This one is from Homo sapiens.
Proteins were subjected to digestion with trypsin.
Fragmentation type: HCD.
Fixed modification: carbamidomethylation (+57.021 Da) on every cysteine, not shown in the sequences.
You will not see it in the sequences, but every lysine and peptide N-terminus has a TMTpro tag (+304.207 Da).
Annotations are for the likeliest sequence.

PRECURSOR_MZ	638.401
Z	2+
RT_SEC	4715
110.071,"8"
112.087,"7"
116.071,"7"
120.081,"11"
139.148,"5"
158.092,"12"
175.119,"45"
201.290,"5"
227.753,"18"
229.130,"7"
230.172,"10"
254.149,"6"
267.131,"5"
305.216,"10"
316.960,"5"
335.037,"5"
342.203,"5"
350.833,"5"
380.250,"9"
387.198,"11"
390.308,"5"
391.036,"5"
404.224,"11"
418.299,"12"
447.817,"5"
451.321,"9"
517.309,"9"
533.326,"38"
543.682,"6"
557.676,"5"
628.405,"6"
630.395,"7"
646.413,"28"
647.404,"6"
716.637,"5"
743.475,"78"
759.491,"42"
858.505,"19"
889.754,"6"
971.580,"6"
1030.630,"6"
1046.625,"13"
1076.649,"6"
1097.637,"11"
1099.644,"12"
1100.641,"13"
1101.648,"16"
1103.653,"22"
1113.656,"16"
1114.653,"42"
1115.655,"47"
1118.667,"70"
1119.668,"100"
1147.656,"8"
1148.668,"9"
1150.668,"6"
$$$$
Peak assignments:
- 175.12: y(1) +R
- 404.22: y(4) +GTA
- 517.31: y(5) +L
- 630.40: y(6) +L
- 743.48: y(7) +I
- 858.51: y(8) +D
- 418.30: b(1) +L
- 533.33: b(2) +D
- 646.41: b(3) +I
- 759.49: b(4) +L
- 158.09: y(1)-17
- 229.13: y(2)-17
- 387.20: y(4)-17
- 628.41: b(3)-18
- 390.31: a(1)
- 342.20: internal DIL
- 112.09: imm(R-17)
- 305.22: intact tag
Ranked matches:
  LDILLGTAR (confidence 99%)
Mods: only the fixed ones; Intensity explained: 39%; Bonds covered: 6 of 8; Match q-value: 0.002; From protein: Interleukin-1 receptor-associated kinase 1 (IRAK1, P51617); Residues: 316-324